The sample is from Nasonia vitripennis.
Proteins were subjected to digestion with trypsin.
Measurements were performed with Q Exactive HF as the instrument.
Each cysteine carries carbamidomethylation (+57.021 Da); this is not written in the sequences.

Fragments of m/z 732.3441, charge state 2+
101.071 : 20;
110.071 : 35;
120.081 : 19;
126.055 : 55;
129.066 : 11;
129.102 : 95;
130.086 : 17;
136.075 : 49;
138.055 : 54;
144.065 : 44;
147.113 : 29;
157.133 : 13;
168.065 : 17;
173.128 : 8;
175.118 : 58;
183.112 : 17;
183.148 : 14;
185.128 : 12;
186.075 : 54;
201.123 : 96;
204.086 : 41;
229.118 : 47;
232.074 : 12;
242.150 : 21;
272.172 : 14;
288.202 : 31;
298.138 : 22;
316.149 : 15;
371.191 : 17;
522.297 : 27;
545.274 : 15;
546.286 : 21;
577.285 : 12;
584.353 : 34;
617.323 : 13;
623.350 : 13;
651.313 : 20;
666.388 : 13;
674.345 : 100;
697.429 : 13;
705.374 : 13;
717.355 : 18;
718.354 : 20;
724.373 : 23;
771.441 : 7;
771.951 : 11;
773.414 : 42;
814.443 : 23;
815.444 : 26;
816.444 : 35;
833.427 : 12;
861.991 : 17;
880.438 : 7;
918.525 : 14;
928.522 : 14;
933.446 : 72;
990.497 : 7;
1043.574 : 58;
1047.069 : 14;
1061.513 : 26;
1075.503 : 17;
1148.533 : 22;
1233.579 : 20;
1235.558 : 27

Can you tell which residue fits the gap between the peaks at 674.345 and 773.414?
Difference 99.069, in line with valine (V) (residue mass 99.068).

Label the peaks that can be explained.
y1 (175.12) | y2 (288.20) | y4 (546.29) | y5 (617.32) | y6 (674.35) | y7 (773.41) | y8 (933.45) | y10 (1148.53) | y11 (1235.56) | b2 (229.12) | b3 (316.15) | b3-H2O (298.14) | a2 (201.12) | immonium Q (101.07)

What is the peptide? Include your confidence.
DLSSQCVGAEELR
ID confidence: very strong
Competing matches: none